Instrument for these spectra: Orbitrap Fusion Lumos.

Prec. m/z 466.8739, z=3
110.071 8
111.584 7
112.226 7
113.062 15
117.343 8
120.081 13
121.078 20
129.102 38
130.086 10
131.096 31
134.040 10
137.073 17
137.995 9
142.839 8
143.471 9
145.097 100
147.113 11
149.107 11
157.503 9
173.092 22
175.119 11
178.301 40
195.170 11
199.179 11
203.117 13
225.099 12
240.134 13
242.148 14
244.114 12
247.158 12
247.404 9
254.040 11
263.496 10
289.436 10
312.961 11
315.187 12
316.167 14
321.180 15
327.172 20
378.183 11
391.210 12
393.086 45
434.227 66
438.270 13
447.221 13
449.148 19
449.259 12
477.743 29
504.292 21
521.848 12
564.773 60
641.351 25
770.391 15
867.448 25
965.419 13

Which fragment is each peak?
immonium H (110.071) | immonium F (120.081) | a2 (145.097) | b2 (173.092) | y1 (175.119) | y5-H3PO4++ (321.180) | y3-H3PO4 (391.210) | precursor-H3PO4+++ (434.227) | y8-H3PO4++ (477.743) | y4-H3PO4 (504.292) | y10-H3PO4++ (564.773) | y5-H3PO4 (641.351) | y6-H3PO4 (770.391) | y7-H3PO4 (867.448) | y7 (965.419)

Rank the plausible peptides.
TASSSPEHLS[+79.9663]FR [0.99]

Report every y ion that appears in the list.
y1 and y7.